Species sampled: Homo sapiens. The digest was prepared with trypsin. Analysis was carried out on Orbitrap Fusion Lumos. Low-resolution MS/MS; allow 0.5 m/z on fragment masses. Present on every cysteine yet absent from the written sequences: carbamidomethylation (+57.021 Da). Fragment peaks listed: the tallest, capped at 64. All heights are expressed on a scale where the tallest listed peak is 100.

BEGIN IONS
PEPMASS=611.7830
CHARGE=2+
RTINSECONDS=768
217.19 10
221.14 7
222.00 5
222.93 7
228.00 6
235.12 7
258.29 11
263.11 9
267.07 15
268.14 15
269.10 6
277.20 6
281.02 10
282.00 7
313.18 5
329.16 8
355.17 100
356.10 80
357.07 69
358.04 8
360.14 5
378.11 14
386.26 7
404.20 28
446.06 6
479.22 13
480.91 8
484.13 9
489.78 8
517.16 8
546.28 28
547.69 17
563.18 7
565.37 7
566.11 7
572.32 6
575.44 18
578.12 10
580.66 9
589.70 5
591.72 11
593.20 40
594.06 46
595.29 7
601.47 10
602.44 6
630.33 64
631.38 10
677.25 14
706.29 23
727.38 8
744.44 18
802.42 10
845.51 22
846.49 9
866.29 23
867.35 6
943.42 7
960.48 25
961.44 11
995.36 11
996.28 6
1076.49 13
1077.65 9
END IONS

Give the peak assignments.
235.12: a2, 263.11: b2, 360.14: b3-H2O, 378.11: b3, 386.26: y3-H2O, 404.20: y3, 479.22: b4, 480.91: y8^2, 593.20: b5, 630.33: y5, 631.38: y5 M+1, 727.38: y6-NH3, 744.44: y6, 845.51: y7, 846.49: y7 M+1, 943.42: y8-NH3, 960.48: y8, 961.44: y8 M+1, 1076.49: b9, 1077.65: b9 M+1

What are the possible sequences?
FDDTNPEKEK (confidence 99%)

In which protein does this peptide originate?
Bifunctional glutamate/proline--tRNA ligase (EPRS1, P07814), residues 236 to 245.

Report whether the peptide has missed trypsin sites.
The count is 1, after K8.